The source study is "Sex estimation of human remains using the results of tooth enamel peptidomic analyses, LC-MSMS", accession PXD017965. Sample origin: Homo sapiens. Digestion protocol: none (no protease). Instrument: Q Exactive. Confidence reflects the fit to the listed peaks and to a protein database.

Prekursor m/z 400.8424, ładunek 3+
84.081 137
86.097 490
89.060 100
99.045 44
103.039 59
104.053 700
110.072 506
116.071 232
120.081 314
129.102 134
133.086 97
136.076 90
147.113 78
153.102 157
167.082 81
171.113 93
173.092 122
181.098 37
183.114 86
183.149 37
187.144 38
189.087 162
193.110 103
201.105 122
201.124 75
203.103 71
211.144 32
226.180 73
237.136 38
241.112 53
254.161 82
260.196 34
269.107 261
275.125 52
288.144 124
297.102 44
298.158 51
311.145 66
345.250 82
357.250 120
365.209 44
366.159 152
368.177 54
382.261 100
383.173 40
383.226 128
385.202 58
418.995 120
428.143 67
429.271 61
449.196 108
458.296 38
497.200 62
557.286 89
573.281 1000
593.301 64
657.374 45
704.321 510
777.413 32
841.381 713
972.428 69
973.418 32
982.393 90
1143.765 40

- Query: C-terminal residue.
  Glycine, symbol G.

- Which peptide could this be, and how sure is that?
    MPMHMPRM[Oxidation]PG: good
  MPMHM[Oxidation]PRMPG: speculative
The peaks do not settle the modification site.

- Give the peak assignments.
  imm(M) (104.05) | imm(H) (110.07) | y2 (173.09) | a2 (201.11) | MH-28 internal (241.11) | PR internal (254.16) | MH internal (269.11) | PMH internal (366.16) | MPR internal (385.20) | b4 (497.20) | y5 (573.28) | y6 (704.32) | y7 (841.38) | y8 (972.43)

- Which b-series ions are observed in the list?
  b4.

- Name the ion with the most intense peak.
  The peak at m/z 573.281 is the ion y5, which here means the last 5 residues (PRMPG), charge 1+.

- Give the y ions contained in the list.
  y2, y5, y6, y7 and y8.

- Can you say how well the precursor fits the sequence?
  That is an error of -1.5 ppm, since the calculated m/z is 400.8430.